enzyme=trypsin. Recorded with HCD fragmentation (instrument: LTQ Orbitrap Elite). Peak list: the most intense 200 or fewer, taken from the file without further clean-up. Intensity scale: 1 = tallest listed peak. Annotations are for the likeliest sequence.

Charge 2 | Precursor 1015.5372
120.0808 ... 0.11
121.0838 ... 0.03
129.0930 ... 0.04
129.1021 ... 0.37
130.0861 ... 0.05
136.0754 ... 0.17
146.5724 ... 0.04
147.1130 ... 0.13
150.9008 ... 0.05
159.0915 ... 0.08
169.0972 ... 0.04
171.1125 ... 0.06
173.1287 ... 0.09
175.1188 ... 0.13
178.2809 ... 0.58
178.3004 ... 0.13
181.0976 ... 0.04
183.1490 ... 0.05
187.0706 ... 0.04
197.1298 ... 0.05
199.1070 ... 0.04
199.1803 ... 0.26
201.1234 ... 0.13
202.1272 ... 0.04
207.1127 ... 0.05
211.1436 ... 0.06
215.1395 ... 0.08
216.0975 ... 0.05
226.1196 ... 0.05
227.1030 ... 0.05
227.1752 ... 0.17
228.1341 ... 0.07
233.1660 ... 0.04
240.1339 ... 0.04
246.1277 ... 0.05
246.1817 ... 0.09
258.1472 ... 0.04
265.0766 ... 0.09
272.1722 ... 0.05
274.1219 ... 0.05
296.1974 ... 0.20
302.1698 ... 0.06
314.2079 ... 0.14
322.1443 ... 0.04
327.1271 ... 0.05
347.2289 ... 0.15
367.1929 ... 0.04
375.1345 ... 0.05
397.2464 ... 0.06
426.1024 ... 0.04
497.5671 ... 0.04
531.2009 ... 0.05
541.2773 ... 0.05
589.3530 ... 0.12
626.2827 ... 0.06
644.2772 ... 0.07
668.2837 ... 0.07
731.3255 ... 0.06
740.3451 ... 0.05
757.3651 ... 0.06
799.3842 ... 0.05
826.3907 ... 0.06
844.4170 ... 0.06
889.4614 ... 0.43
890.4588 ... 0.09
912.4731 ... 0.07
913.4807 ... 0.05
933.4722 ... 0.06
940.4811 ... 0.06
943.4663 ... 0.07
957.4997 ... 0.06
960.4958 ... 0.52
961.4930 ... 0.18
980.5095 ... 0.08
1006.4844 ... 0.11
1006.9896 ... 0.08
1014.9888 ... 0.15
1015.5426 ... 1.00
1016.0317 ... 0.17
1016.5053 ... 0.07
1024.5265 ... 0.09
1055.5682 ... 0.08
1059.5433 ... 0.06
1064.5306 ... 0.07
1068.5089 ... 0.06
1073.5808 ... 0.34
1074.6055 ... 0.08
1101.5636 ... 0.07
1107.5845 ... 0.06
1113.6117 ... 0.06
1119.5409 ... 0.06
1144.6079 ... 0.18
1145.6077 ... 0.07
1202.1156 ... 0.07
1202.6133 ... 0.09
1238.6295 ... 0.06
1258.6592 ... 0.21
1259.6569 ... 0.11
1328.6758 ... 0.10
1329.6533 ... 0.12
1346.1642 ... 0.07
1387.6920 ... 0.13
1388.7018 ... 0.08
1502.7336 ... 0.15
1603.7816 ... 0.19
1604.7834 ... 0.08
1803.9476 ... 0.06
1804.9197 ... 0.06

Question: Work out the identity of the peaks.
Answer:
147.1130	y1 +K
246.1817	y2 +V
347.2289	y3 +T
589.3530	y5 +EL
889.4614	y8 +GNE
960.4958	y9 +A
1073.5808	y10 +L
1144.6079	y11 +A
1258.6592	y12 +N
1387.6920	y13 +E
1502.7336	y14 +D
1603.7816	y15 +T
227.1752	b2 +LI
314.2079	b3 +S
957.4997	b9
129.1021	y1-H2O
130.0861	y1-NH3
943.4663	y9-NH3
1055.5682	y10-H2O
296.1974	b3-H2O
199.1803	a2
1015.5426	prec^2
302.1698	internal SLT
890.4588	y8+i
961.4930	y9+i
1145.6077	y11+i
1259.6569	y12+i
1388.7018	y13+i
1604.7834	y15+i

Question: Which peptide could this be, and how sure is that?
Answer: LISLTDENALAGNEELTVK
Probability correct: 99%
Lower-ranked matches: none close

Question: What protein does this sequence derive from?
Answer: Endoplasmin (Hsp90b1, P08113), residues 117 to 135.

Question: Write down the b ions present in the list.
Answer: b2, b3 and b9.